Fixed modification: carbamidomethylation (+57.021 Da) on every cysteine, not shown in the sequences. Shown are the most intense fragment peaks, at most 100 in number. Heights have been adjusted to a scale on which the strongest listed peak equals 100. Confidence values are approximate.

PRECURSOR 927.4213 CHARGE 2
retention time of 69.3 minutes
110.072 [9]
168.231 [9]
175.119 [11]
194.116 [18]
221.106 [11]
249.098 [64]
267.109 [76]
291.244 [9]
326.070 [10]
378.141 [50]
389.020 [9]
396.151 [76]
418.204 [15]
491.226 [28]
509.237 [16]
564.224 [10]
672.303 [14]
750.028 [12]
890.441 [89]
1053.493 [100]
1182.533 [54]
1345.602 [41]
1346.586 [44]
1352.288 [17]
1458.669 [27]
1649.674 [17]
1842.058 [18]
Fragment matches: immonium H 110.07 | y1 175.12 | b2-H2O 249.10 | b2 267.11 | b3-H2O 378.14 | b3 396.15 | y3 418.20 | b4-H2O 491.23 | b4 509.24 | b5 672.30 | y7 890.44 | y8 1053.49 | y9 1182.53 | y10 1345.60 | y11 1458.67
Best hit: EHELYEYPLFDNER (prob. 0.99)
Modified residues: none | Chemical formula: C84H116N20O28 | Mass error: +0.7 ppm | Bond coverage: 8 of 13 | Source protein: Male fertility factor kl5 (kl-5, Q5LJN5) | Order not shown by the fragments: E1-H2, P8-D11, N12-E13

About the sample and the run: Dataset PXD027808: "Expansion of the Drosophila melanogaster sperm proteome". The analysed material came from Drosophila melanogaster. The sample: strain: w1118; material: sperm from seminal vesicles; time: 7 days old; medium: cornmeal medium. The digesting enzyme was trypsin. The mass spectrometer used for acquisition was Q Exactive.